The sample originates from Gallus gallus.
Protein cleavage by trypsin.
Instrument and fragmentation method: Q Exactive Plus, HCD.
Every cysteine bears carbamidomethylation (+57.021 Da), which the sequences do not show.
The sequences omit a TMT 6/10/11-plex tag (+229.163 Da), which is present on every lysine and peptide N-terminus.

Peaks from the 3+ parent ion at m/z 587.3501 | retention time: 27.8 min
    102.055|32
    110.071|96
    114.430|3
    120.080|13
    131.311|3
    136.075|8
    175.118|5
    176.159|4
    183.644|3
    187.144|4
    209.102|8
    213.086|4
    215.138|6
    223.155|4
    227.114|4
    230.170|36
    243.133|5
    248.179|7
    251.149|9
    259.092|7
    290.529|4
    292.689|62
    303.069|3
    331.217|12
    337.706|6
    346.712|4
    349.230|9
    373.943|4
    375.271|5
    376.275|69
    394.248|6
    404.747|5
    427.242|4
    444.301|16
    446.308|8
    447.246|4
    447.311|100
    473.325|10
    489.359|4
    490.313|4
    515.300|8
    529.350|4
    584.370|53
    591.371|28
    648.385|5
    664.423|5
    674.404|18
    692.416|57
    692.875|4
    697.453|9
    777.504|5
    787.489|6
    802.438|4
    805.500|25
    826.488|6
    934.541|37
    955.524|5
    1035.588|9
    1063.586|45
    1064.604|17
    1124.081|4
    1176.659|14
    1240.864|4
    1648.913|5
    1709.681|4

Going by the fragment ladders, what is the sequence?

Neutral mass 1759.028 Da (precursor m/z 587.3501, 3+).

y ions: C-terminus first, starting mass water plus a proton (19.018):
y1 376.275: +357.257 = K(+229.16)
y2 447.311: +71.036 = A
y3 584.370: +137.059 = H
y4 697.453: +113.083 = L/I
y5 826.488: +129.035 = E
What is left from the last y ion to MH+: 933.55 = a stretch of undetermined residues

b series, reading in from the N-terminus, initial value a proton (1.007):
b1 331.217: +330.210 = T with the terminal +229.16
b2 444.301: +113.084 = L/I
b3 591.371: +147.070 = F
b4 692.416: +101.045 = T
b5 805.500: +113.084 = L/I
b6 934.541: +129.041 = E
b7 1063.586: +129.045 = E
b8 1176.659: +113.073 = L/I
MH+ minus water minus the last b ion: 565.37 = a stretch of undetermined residues

The peptide TLFTLEELHAK is the match, with a theoretical mass of 1759.029 Da. The ladders do not distinguish L from I.

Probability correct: 99%
Ions assigned:
102.06 → imm(E)
110.07 → imm(H)
120.08 → imm(F)
187.14 → int. TL-CO
209.10 → int. HA
215.14 → int. TL
223.16 → int. LH-CO
230.17 → intact tag
243.13 → int. LE
251.15 → int. LH
259.09 → int. EE
292.69 → y3^2
331.22 → b1
349.23 → y4^2
376.28 → y1
404.75 → y5-H2O^2
444.30 → b2
447.31 → y2
584.37 → y3
591.37 → b3
664.42 → a4
674.40 → b4-H2O
692.42 → b4
697.45 → y4
777.50 → a5
787.49 → b5-H2O
805.50 → b5
826.49 → y5
934.54 → b6
1035.59 → a7
1063.59 → b7
1176.66 → b8